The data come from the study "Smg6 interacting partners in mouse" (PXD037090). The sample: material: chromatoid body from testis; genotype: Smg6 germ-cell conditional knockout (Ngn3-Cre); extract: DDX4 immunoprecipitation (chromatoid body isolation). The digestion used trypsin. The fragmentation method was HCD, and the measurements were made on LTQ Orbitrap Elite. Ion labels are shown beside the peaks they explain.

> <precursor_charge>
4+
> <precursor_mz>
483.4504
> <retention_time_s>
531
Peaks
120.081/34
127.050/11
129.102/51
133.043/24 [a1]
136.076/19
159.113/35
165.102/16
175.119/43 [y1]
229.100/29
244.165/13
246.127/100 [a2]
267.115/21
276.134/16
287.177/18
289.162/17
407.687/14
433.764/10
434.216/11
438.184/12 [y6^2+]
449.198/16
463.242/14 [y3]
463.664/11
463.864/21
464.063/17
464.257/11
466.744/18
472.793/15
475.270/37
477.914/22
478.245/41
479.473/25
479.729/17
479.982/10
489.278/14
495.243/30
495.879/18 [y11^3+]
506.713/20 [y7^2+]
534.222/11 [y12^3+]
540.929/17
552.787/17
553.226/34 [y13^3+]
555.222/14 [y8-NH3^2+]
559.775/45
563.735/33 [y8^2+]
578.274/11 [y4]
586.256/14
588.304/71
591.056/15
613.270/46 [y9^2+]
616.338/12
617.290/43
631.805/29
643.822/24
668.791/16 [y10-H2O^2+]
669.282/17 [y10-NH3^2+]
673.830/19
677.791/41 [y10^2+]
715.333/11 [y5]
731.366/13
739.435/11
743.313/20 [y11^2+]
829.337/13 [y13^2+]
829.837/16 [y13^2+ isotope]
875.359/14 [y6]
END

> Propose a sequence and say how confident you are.
  C(+57.02)LGDMEVNHC(+57.02)HDC(+57.02)KR (firm)

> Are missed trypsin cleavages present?
1; cleavage was missed after K14.